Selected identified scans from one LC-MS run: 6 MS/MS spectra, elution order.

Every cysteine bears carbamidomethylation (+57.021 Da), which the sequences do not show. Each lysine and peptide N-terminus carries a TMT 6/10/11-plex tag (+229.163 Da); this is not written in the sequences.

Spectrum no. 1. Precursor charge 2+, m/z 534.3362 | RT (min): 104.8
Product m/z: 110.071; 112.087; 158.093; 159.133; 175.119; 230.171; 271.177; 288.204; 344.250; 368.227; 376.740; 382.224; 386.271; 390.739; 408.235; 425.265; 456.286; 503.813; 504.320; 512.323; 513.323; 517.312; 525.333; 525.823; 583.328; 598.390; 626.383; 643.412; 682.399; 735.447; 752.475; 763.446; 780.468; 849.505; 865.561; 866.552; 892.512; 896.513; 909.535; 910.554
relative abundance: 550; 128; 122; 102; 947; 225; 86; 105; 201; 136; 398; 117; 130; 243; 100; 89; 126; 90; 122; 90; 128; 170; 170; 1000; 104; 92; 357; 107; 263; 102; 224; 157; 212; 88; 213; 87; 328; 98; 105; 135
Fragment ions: immonium H 110.071; immonium R-NH3 112.087; y1-NH3 158.093; y1 175.119; tag ion 230.171; y2-NH3 271.177; y2 288.204; b5-NH3++ 382.224; b1 386.271; b5++ 390.739; y3-NH3 408.235; y3 425.265; parent-H2O++ 525.333; parent-NH3++ 525.823; y5 583.328; b4-NH3 626.383; b4 643.412; y6 682.399; a5 752.475; b5-NH3 763.446; b5 780.468
Assignment: RVGTHIR (confidence 0.95)
Modified residues: only the fixed ones
Precursor mass error: +1.5 ppm
Species: Mus musculus

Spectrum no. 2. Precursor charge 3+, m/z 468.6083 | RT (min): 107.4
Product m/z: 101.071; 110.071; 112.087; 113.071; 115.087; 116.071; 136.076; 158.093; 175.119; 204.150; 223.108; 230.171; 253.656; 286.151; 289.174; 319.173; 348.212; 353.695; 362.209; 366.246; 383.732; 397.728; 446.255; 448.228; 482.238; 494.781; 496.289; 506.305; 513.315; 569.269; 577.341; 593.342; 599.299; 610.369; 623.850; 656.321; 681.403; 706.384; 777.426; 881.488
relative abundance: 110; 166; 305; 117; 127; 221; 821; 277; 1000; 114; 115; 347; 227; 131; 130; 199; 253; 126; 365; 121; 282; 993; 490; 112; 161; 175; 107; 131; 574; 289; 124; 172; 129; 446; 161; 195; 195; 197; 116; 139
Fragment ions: immonium Q 101.071; immonium H 110.071; immonium R-NH3 112.087; y1-NH3 158.093; y1 175.119; tag ion 230.171; b2-NH3++ 253.656; y2-NH3 286.151; b3-NH3++ 289.174; b4-NH3++ 353.695; b4++ 362.209; b5++ 397.728; b6++ 446.255; b7++ 494.781; y4-NH3 496.289; b2-NH3 506.305; y4 513.315; b3-NH3 577.341; y5-NH3 593.342; y5 610.369; y6 681.403; b4-NH3 706.384; b5-NH3 777.426; y8 881.488
Assignment: HRAEAPPLQR (confidence 0.99)
Modified residues: only the fixed ones
Precursor mass error: +2.5 ppm
Species: Mus musculus

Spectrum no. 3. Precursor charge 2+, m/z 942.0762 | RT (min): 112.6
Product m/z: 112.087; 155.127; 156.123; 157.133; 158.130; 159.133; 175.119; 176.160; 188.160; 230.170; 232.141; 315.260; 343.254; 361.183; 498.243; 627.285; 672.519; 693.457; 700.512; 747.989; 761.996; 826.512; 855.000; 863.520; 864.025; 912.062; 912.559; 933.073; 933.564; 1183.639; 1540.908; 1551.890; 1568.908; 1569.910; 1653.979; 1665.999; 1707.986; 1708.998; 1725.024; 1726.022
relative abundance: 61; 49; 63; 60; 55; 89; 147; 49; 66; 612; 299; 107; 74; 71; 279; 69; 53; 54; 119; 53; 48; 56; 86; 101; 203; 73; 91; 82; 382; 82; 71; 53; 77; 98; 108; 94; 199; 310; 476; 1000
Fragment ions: immonium R-NH3 112.087; y1 175.119; tag ion 230.170; y2 232.141; a1 315.260; b1 343.254; y3 361.183; y4 498.243; y5 627.285; a2 672.519; b6++ 693.457; b2 700.512; b8++ 826.512; parent-H2O++ 933.073; parent-NH3++ 933.564; y8 1183.639; y9 1540.908
Assignment: LKAKQEHEGR (confidence 0.99)
Modified residues: only the fixed ones
Precursor mass error: +1.1 ppm
Species: Mus musculus

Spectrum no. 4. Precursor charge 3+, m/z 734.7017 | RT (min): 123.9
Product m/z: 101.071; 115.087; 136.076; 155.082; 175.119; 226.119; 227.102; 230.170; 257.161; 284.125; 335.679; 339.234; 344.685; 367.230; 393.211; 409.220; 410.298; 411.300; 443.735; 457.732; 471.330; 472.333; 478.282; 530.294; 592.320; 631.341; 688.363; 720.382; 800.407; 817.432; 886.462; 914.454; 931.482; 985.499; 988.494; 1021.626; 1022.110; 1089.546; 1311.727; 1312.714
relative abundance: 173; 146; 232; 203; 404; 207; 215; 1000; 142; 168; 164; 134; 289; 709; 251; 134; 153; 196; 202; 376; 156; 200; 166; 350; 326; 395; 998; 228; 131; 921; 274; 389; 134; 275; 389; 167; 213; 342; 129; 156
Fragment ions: immonium Q 101.071; immonium Y 136.076; GP internal 155.082; y1 175.119; PQ internal 226.119; PE internal 227.102; tag ion 230.170; y2-NH3 257.161; GPE internal 284.125; b4-H2O++ 335.679; a1 339.234; b4++ 344.685; b1 367.230; b5++ 393.211; y7++ 409.220; b6++ 457.732; y4 478.282; b2 530.294; y5 592.320; b3 631.341; b4 688.363; y6 720.382; y7-NH3 800.407; y7 817.432; a6 886.462; b6 914.454; y8 931.482; b7 985.499; y9 988.494; y10 1089.546
Assignment: HYTGPEAQTGNPQNGFVR (confidence 0.99)
Modified residues: only the fixed ones
Precursor mass error: +0.7 ppm
Species: Mus musculus

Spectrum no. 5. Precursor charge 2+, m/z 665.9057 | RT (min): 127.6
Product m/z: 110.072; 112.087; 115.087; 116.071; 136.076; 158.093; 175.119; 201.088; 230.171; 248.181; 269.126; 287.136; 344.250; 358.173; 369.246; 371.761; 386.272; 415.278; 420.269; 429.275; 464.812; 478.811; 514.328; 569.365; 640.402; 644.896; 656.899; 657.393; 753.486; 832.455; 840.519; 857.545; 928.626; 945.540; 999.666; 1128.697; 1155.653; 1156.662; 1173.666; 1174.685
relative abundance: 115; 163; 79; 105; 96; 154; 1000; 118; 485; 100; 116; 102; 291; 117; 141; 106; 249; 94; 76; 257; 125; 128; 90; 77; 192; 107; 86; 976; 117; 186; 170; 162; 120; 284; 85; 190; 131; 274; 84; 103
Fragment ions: immonium R-NH3 112.087; y1-NH3 158.093; y1 175.119; AE internal 201.088; tag ion 230.171; y2-NH3 287.136; y3-NH3 358.173; b1 386.272; b6-H2O++ 420.269; b6++ 429.275; b7++ 478.811; b8++ 514.328; b3-NH3 569.365; b4-NH3 640.402; parent-H2O++ 656.899; parent-NH3++ 657.393; b5-NH3 753.486; y8 832.455; b6-NH3 840.519; b6 857.545; y9 945.540
Assignment: RISAISVAER (confidence 0.99)
Modified residues: only the fixed ones
Precursor mass error: +2.8 ppm

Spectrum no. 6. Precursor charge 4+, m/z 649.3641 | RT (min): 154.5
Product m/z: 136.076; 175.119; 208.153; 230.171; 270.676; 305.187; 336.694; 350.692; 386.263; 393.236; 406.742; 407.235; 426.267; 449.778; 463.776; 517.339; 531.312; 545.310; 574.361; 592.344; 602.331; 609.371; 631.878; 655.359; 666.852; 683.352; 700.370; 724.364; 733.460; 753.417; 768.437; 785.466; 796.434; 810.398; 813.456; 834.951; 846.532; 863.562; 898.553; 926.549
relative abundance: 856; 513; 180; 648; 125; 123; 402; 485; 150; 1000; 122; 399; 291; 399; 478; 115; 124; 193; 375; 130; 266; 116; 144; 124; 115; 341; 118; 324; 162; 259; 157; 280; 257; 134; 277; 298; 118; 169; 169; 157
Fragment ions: immonium Y 136.076; y1 175.119; tag ion 230.171; b3++ 270.676; b4++ 350.692; b5++ 407.235; b2-NH3 426.267; b6++ 463.776; y7++ 517.339; b7++ 545.310; y8++ 574.361; b8++ 602.331; y9++ 631.878; b9++ 666.852; b4-NH3 683.352; b4 700.370; b10++ 724.364; y4-NH3 733.460; y11++ 753.417; a5 785.466; b5-NH3 796.434; b5 813.456; y12++ 834.951; y5-NH3 846.532; y5 863.562; a6 898.553; b6 926.549
Assignment: RGPCIIYNEDNGIIKAFR (confidence 0.99)
Modified residues: only the fixed ones
Precursor mass error: +2.6 ppm
Species: Mus musculus

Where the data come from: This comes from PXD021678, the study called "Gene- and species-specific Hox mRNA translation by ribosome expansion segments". The origin of the sample is Mus musculus. The sample: strain: C3H/10T1/2; material: cell lysate; extract: 4xS1m aptamer RNA pulldown, RNase A eluate. Enzyme used for proteolysis: trypsin. Data were collected with HCD fragmentation on LTQ Orbitrap Elite.